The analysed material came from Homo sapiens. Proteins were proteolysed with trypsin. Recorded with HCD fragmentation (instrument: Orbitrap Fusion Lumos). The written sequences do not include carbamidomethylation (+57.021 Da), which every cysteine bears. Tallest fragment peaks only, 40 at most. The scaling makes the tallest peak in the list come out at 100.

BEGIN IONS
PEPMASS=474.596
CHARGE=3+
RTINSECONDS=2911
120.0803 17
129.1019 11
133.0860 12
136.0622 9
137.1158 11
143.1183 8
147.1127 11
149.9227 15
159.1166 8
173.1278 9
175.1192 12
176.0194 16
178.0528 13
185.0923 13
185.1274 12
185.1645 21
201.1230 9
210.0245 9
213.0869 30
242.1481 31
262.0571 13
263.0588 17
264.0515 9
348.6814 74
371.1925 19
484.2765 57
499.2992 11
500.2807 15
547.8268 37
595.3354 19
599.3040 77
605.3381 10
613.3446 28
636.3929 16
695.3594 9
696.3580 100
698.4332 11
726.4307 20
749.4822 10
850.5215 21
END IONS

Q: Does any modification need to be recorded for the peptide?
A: Yes, list a heavy SILAC label on K1 and a heavy SILAC label on R12.

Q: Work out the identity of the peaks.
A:
| m/z | ion |
|---|---|
| 185.1274 | y1 +R[Label:13C(6)15N(4)] |
| 242.1481 | y2 +G |
| 371.1925 | y3 +E |
| 484.2765 | y4 +L |
| 599.3040 | y5 +D |
| 696.3580 | y6 +P |
| 348.6814 | y6²⁺ |
| 613.3446 | b5 |
| 726.4307 | b6 +L |
| 595.3354 | b5-H2O |
| 698.4332 | a6 |
| 173.1278 | internal-SL-CO |
| 185.0923 | internal-PD-CO |
| 201.1230 | internal-SL |
| 213.0869 | internal-PD |
| 120.0803 | imm. F |

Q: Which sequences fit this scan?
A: K[Label:13C(6)15N(2)]IEFSLPDLEGR[Label:13C(6)15N(4)]
Estimated probability: 0.99

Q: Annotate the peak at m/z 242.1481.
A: Peak m/z 242.1481 -> y2: the last 2 residues (GR), charge 1+.